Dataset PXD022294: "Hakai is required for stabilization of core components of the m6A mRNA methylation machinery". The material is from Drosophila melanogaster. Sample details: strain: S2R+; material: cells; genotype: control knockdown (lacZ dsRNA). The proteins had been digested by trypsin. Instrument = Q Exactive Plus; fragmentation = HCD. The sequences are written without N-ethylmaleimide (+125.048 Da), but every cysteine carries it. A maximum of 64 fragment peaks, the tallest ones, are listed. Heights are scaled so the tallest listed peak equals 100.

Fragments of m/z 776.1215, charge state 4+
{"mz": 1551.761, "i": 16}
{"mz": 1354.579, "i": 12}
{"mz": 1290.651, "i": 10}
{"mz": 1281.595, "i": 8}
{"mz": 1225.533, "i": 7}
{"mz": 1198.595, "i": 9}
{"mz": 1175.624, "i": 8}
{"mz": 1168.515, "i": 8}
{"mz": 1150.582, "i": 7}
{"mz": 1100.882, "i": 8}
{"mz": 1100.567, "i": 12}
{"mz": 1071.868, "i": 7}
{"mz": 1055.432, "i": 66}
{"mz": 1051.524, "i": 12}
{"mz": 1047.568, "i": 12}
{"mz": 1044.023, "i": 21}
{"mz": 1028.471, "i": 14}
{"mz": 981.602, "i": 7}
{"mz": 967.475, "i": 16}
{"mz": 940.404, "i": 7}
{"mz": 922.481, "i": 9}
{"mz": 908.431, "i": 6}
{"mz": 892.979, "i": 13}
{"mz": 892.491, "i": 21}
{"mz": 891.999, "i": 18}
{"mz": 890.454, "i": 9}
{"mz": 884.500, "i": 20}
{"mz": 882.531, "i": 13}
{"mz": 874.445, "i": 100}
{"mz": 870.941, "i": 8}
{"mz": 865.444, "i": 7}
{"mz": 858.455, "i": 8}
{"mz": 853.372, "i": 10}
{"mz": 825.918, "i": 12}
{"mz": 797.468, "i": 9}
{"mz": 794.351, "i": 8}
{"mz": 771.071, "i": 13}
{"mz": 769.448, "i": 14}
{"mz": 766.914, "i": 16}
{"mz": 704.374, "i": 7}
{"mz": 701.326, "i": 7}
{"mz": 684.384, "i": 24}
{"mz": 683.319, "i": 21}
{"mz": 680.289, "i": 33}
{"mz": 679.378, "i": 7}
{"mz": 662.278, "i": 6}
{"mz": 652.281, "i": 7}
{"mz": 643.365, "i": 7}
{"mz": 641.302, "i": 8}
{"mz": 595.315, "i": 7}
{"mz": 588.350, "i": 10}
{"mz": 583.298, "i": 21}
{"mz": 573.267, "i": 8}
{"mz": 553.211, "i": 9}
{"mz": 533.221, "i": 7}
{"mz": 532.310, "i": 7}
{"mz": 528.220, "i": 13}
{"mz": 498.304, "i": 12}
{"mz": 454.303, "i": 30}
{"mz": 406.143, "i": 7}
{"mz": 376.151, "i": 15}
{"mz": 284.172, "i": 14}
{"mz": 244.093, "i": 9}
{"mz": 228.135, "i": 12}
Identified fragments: {"y2": 284.172, "y4": 498.304, "y5": 684.384, "y6": 797.468, "y7": 884.500, "y8": 1047.568, "y9": 1175.624, "y10": 1290.651, "y13": 1551.761, "y14^2": 825.918, "y15^2": 874.445, "y15^3": 583.298, "y17^2": 967.475, "b5": 533.221, "b6": 680.289, "b8": 940.404, "b9": 1055.432, "b9^2": 528.220, "b10": 1168.515, "b11": 1225.533, "b12": 1354.579, "y15-H2O^2": 865.444, "b6-H2O": 662.278, "internal DQ": 244.093, "internal PYD": 376.151, "internal PVGGFD": 573.267}
Sequence: DSSKDFPYDIGEPVGGFDQYSIWTLHK (99%)
Modifications: none
Formula: C143H201N33O45
Theoretical neutral mass: 3100.4454 Da
Precursor mass error: +3.7 ppm
Bond coverage: 17 of 26
From protein: N-terminal kinase-like protein (yata, Q9VAH7)
Protein positions: 8-34
Residues the ladder does not order: D1-D5, P7-Y8, G15-F17, T24-L25, H26-K27